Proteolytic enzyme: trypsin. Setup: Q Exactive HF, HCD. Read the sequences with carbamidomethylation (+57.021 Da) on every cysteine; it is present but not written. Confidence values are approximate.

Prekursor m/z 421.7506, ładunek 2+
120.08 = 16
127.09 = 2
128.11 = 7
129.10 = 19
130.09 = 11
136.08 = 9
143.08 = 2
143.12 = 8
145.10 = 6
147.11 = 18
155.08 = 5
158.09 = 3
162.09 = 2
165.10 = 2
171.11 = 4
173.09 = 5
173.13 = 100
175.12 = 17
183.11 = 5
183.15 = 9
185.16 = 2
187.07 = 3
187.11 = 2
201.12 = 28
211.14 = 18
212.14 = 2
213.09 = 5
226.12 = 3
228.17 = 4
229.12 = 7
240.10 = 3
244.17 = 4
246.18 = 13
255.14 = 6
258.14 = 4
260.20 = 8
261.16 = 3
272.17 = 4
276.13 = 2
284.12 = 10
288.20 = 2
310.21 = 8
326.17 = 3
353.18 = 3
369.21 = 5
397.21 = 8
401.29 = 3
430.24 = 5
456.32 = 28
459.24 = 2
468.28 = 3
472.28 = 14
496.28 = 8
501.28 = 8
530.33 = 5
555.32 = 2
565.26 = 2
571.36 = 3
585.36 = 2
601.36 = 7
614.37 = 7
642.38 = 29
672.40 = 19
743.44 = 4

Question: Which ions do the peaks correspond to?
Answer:
mz,ion
147.11,y1
246.18,y2
456.32,y4
585.36,y5
642.38,y6
201.12,b2
258.14,b3
129.10,y1-18
130.09,y1-17
228.17,y2-18
183.11,b2-18
173.13,a2
143.12,internal LG-28
171.11,internal LG
183.15,internal PL-28
187.07,internal GE
211.14,internal PL
284.12,internal GEP
310.21,internal PLV
397.21,internal LGEP

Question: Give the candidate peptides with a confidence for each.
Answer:
#1 SLGEPLVK - 0.95

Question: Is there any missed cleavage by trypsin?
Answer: None were missed.